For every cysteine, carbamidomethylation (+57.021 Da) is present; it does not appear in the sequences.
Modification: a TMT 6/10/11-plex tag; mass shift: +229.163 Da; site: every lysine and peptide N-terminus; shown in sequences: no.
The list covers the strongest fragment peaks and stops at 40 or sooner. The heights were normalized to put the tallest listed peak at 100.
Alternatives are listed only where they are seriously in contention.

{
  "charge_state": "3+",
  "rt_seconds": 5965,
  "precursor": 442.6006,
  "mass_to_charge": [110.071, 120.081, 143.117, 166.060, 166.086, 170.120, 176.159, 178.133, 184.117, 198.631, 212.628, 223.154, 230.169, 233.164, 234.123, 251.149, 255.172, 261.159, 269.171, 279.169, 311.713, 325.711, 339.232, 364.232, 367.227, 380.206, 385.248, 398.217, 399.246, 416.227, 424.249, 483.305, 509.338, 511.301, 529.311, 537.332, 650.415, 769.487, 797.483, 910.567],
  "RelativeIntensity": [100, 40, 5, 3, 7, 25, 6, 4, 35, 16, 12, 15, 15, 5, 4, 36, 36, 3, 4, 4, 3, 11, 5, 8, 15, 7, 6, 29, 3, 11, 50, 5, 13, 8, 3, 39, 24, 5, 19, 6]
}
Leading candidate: HGLLFLHLF - confident
Mass error: -4.4 ppm | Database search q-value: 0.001 | Neutral mass: 1324.780 Da | Termini: one end was not made by the enzyme | Stretches of unproven order: none
Peaks accounted for: y1 166.086, y2 279.169, y3 416.227, y4 529.311, b1 367.227, b1^2 184.117, b2 424.249, b2^2 212.628, b3 537.332, b3^2 269.171, b4 650.415, b4^2 325.711, b5 797.483, b5^2 399.246, b6 910.567, y2-18 261.159, y3-18 398.217, y4-18 511.301, a1 339.232, a3 509.338, a5 769.487, LH-28 internal 223.154, LH internal 251.149, LHL internal 364.232, Imm-H 110.071, Imm-F 120.081, intact tag 230.169

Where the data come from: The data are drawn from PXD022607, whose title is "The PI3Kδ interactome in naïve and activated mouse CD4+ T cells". The sample was prepared from Mus musculus. Sample conditions: material: CD4+ T cell blasts; extract: streptavidin affinity purification; mixed: p110δ-AviTag vs control pull-down, unstimulated vs TCR-stimulated. Proteins were digested with trypsin. The instrument in this experiment was Q Exactive Plus; ions were fragmented by HCD.